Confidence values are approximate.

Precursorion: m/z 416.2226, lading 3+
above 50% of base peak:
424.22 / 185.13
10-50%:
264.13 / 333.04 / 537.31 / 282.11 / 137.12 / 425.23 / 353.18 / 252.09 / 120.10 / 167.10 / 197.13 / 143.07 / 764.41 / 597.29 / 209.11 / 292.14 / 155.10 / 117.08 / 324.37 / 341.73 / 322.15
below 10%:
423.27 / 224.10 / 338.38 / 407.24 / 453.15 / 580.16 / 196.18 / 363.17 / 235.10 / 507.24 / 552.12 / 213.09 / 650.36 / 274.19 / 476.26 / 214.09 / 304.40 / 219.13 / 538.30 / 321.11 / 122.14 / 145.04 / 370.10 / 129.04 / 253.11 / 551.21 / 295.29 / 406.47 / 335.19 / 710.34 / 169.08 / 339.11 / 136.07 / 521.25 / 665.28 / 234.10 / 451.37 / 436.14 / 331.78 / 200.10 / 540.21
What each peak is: 185.13 = y1, 282.11 = y2, 353.18 = y3, 424.22 = y4, 537.31 = y5, 650.36 = y6, 764.41 = y7, 451.37 = y8^2, 552.12 = y10^2, 145.04 = b2, 597.29 = b6, 710.34 = b7, 167.10 = y1-H2O, 264.13 = y2-H2O, 335.19 = y3-H2O, 407.24 = y4-NH3, 117.08 = a2, 425.23 = y4 13C, 538.30 = y5 13C
Peptide: GSSNHNLLAAPR(+10.01)
Assignment confidence: high
Modified residues: a heavy SILAC label on R12; Formula: C45[13C]6H85N15[15N]4O17; Calculated monoisotopic mass: 1245.6454 Da; Mass error: +0.5 ppm; Intensity explained: 49%; Bonds covered: 9 of 11; Protein match: Conserved oligomeric Golgi complex subunit 7 (COG7, P83436); Position in protein: 557-568; Residues whose order the peaks leave open: G1-S2, S3-N4

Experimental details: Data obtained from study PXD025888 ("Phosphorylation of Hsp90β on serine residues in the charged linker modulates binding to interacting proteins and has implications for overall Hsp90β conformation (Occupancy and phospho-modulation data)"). Sample origin: Homo sapiens. MS instrument: Orbitrap Fusion. Low-resolution MS/MS; allow 0.5 m/z on fragment masses.